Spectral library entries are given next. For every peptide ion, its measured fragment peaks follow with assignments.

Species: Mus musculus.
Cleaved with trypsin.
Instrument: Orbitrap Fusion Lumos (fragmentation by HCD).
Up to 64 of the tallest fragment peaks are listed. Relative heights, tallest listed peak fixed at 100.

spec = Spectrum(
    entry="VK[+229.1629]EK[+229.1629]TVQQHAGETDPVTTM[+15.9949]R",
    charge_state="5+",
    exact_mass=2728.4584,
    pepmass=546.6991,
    Mz=[169.133,175.119,178.201,178.208,185.092,196.060,230.170,241.130,305.128,322.155,359.204,360.689,376.276,416.224,423.202,456.172,460.251,472.320,473.328,503.649,507.305,508.846,512.979,521.642,522.844,524.249,527.328,527.644,536.659,555.665,558.380,559.319,572.378,586.375,589.348,598.680,611.241,622.410,623.317,626.359,632.698,636.407,644.918,645.421,656.029,656.369,658.698,664.701,670.372,670.705,686.438,699.933,700.436,720.371,721.288,754.968,760.451,768.967,781.853,897.515,926.492,926.993,1005.551,1592.734],
    abundance=[7,5,53,3,2,3,7,4,2,2,7,4,7,6,7,3,64,3,4,18,2,2,19,2,9,55,4,3,13,11,5,7,10,2,7,22,6,5,7,12,4,25,2,4,6,9,3,23,4,100,6,6,38,4,2,5,2,14,2,2,3,6,6,2],
    ion=["","y1","","","","","tag ion","","y2-NH3","y2","y3-CH4SO","y6++","","","y3","","y4-CH4SO","b4++","","","","","b9+++","","b5++","y4","","","b10+++","b11+++","a3","y5-CH4SO","b6++","b3","","b12+++","","","y5","","","b7++","","","","y6-CH4SO","","","","b14+++","int(K[+229.1629]TVQ)","","b8++","y6","","","b9-NH3++","b9++","","b12++","","","b14++",""]
)
Posterior probability: 99%